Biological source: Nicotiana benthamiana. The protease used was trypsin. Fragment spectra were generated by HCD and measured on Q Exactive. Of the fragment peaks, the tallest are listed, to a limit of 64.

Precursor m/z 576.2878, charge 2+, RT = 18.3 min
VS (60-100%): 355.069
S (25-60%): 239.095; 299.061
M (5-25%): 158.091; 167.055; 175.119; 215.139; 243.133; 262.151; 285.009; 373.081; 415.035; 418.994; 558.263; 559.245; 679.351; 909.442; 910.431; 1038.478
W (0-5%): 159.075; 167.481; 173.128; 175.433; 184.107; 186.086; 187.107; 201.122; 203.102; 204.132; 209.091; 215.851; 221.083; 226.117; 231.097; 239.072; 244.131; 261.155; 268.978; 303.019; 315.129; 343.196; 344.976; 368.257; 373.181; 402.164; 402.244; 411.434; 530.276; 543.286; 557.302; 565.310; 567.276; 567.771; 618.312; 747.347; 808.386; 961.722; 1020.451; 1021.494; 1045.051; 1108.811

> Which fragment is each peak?
175.119 y1 +R, 402.244 y3 +VQ, 565.310 y4 +Y, 679.351 y5 +N, 808.386 y6 +E, 909.442 y7 +T, 1038.478 y8 +E, 243.133 b2 +LE, 158.091 y1-17, 215.139 a2, 567.276 parent-18^2, 567.771 parent-17^2

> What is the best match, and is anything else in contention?
LETENYVQR
Chance of being right: 0.99

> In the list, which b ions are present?
b2.

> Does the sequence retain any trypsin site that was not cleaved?
Zero missed sites.